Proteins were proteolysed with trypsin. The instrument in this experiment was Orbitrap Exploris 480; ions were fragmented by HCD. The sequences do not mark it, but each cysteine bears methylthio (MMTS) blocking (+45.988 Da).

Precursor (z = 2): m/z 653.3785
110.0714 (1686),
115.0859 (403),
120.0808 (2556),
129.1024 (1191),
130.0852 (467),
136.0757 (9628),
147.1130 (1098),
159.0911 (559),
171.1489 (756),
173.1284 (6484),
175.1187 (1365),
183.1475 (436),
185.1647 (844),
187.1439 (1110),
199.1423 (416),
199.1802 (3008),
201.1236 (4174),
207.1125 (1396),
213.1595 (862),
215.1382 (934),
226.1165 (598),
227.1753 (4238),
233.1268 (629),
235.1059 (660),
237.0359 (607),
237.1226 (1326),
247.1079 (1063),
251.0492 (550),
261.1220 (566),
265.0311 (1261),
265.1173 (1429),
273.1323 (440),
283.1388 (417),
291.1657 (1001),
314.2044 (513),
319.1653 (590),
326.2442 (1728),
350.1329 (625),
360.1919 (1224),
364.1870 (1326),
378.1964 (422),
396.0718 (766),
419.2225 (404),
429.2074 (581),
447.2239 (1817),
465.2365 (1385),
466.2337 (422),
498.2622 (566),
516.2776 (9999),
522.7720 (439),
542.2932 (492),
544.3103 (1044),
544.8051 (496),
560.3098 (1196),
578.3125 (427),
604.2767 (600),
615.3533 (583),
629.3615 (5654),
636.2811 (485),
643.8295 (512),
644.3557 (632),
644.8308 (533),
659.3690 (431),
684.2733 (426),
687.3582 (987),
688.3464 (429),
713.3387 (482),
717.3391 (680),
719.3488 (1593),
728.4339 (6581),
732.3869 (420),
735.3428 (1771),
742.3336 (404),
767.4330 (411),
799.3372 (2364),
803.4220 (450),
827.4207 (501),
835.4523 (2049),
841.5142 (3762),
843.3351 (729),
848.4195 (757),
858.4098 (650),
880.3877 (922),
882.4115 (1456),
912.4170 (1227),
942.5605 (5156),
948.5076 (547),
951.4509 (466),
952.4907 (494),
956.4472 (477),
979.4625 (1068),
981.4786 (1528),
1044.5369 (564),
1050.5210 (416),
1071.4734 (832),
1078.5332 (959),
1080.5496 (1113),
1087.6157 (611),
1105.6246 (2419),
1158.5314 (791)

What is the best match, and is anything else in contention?
  SLYTLVLPQGSK (99%)

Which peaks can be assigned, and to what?
129.1024 y1-H2O, 130.0852 y1-NH3, 136.0757 Y immonium, 147.1130 y1, 173.1284 a2, 185.1647 internal-LV-CO, 187.1439 internal-TL-CO, 201.1236 b2, 213.1595 internal-LV, 215.1382 internal-TL, 226.1165 internal-PQ, 237.1226 internal-YT-CO, 247.1079 internal-YT-H2O, 265.1173 internal-YT, 283.1388 internal-PQG, 291.1657 y3, 326.2442 internal-LVL, 364.1870 b3, 419.2225 y4, 447.2239 b4-H2O, 465.2365 b4, 498.2622 y5-H2O, 516.2776 y5, 544.3103 y10-H2O 2+, 544.8051 y10-NH3 2+, 560.3098 b5-H2O, 578.3125 b5, 629.3615 y6, 728.4339 y7, 841.5142 y8, 942.5605 y9, 1087.6157 y10-H2O, 1105.6246 y10

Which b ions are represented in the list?
b2, b3, b4 and b5.

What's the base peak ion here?
m/z 516.2776 is due to y5, that is, the last 5 residues (PQGSK), charge 1+.